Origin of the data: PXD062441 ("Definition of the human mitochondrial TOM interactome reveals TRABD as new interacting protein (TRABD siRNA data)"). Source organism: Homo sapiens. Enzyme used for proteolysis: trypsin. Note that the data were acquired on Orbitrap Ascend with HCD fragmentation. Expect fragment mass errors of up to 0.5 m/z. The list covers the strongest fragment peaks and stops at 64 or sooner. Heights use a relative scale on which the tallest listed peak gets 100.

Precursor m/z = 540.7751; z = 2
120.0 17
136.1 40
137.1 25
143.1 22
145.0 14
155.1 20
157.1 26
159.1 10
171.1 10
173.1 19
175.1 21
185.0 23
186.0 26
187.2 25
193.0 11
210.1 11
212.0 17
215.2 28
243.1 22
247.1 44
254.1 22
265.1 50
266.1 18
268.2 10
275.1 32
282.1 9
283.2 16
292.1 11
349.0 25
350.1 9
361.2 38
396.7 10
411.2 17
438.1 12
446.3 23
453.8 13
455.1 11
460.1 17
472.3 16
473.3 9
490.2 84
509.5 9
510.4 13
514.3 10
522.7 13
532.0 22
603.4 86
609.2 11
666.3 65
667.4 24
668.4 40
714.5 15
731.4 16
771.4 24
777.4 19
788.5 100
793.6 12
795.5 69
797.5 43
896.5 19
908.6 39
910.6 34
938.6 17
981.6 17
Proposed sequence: ATIEGYYQK[Label:13C(6)15N(2)]
Confidence: 99%
Other possibilities: n/a
Modifications: a heavy SILAC label on K9; Precursor mass error: -2.1 ppm; Intensity explained: 26%; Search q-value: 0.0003; From protein: Phosphoacetylglucosamine mutase (PGM3, O95394); Organism: Homo sapiens; Precursor neutral mass: 1079.536 Da
Fragment assignments: {"y(2)": 283.2, "y(3)": 446.3, "y(4)": 609.2, "y(5)": 666.3, "y(6)": 795.5, "y(7)": 908.6, "y(7)²⁺": 455.1, "b(2)": 173.1, "b(5)": 472.3, "y(6)-H2O": 777.4, "b(3)-H2O": 268.2, "a(2)": 145.0, "y(1) or b(2)-H2O": 155.1, "precursor-H2O²⁺": 532.0, "Imm-Y": 136.1, "y(5) M+1": 667.4}